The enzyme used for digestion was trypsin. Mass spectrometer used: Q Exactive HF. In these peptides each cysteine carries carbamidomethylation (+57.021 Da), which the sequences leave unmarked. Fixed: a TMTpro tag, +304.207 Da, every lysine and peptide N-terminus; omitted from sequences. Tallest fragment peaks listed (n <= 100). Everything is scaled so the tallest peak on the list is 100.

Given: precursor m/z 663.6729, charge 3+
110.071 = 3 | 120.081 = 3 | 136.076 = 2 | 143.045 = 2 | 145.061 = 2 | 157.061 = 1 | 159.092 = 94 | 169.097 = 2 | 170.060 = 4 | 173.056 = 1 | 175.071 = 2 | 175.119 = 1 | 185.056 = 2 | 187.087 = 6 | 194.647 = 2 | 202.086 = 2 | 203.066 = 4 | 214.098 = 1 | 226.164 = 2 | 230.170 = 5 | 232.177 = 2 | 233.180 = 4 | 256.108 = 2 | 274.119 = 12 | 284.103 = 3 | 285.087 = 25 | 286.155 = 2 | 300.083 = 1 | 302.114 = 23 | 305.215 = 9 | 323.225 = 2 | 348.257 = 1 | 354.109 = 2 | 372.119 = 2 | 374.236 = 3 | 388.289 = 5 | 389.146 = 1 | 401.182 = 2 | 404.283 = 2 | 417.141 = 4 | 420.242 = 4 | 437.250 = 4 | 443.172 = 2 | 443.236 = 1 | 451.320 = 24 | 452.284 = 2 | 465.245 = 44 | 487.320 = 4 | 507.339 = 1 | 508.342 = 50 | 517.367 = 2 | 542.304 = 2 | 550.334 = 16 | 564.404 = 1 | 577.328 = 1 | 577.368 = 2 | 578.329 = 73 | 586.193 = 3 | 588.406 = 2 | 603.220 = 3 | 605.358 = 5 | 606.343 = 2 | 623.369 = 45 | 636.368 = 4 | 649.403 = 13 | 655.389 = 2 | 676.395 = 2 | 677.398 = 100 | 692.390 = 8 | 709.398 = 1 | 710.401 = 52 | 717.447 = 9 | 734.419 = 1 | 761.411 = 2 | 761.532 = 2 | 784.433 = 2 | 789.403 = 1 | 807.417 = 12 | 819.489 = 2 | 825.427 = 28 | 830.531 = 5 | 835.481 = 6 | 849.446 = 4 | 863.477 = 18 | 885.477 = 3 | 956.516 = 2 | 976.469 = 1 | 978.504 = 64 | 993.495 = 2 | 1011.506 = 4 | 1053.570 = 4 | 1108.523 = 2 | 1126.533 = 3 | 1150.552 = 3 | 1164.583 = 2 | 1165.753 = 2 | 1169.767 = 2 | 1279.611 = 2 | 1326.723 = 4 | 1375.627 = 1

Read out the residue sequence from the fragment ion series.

The uncharged mass of the precursor at m/z 663.6729 (3+) is 1987.997 Da.

y ladder, read from the C-terminal end, beginning with water plus a proton (19.018):
y1 451.320: +432.302 = K(+304.21)
y2 508.342: +57.022 = G
y3 623.369: +115.027 = possibly D
y4 710.401: +87.032 = S
y5 825.427: +115.026 = D
y6 1011.506: +186.079 = W
y7 1126.533: +115.027 = D
What remains between the final y ion and the whole peptide (MH+)? 862.47 = an unread stretch

Beginning at a proton (1.007), read the b ions from the N-terminus:
b1 465.245: +464.238 = C(+57.02) with the terminal +304.21
b2 578.329: +113.084 = L/I
b3 677.398: +99.069 = V
b4 863.477: +186.079 = W
b5 978.504: +115.027 = D
b6 1164.583: +186.079 = W
b7 1279.611: +115.028 = D

Partial sequence: CLVWDWDS[115.027 Da]GK. Any L could be I.

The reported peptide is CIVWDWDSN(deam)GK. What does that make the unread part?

- N(deam): calculated 115.027, observed 115.027
Peptide mass: 1987.996 Da (calculated).

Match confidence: secure
Peak identities: N(deam)G-28 internal at 145.061, immonium W at 159.092, N(deam)G internal at 173.056, DS-28 internal at 175.071, DS-18 internal at 185.056, DS internal at 203.066, y1^2+ at 226.164, WD-28 internal at 274.119, VW internal at 286.155, WD internal at 302.114, tag ion at 305.215, WDS internal at 389.146, VWD internal at 401.182, DWD internal at 417.141, a1 at 437.250, y1 at 451.320, b1 at 465.245, y2 at 508.342, a2 at 550.334, b2 at 578.329, WDWD internal at 603.220, y3-18 at 605.358, y3-17 at 606.343, y3 at 623.369, a3 at 649.403, b3 at 677.398, y4-18 at 692.390, y4 at 710.401, y5-18 at 807.417, y5 at 825.427, a4 at 835.481, b4 at 863.477, b5 at 978.504, y6-18 at 993.495, y6 at 1011.506, y7-18 at 1108.523, y7 at 1126.533, b6 at 1164.583, b7 at 1279.611